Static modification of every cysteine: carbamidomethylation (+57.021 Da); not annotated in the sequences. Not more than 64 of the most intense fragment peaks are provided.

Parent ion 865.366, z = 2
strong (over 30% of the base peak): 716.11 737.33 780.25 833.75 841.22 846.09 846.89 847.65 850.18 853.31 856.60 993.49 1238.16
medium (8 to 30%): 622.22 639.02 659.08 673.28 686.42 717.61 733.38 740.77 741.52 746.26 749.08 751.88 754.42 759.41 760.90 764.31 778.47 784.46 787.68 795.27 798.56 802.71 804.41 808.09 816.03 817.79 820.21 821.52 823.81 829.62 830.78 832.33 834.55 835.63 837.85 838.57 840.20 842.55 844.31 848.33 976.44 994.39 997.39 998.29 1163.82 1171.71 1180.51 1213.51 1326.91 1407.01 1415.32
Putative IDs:
* DAENSSEFIDM[Oxidation]AEQK, probability 99%
Molecular formula: C70H108N18O31S
Explained intensity: 20%
Bonds covered: 6 of 14
Neutral mass: 1728.717 Da
Identified fragments:
622.22 y5+
737.33 y6+ +D
850.18 y7+ +I
997.39 y8+ +F
1213.51 y10+ +SE
808.09 y14++
733.38 b7+
993.49 b9+ +FI
832.33 y7-H2O+
976.44 b9-NH3+
856.60 precursor-H2O++
994.39 b9+ isotope

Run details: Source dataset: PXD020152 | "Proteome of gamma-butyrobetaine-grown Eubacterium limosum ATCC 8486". Species: Eubacterium limosum. Sample details: strain: ATCC 8486; genome: CP019962.1; material: cells; treatment: gamma-butyrobetaine as growth substrate; dose: 50 mM; medium: defined anaerobic low salt medium. The proteins had been digested by trypsin. Measurements were performed with Orbitrap Fusion as the instrument. MS2 resolution: low (0.5 m/z tolerance).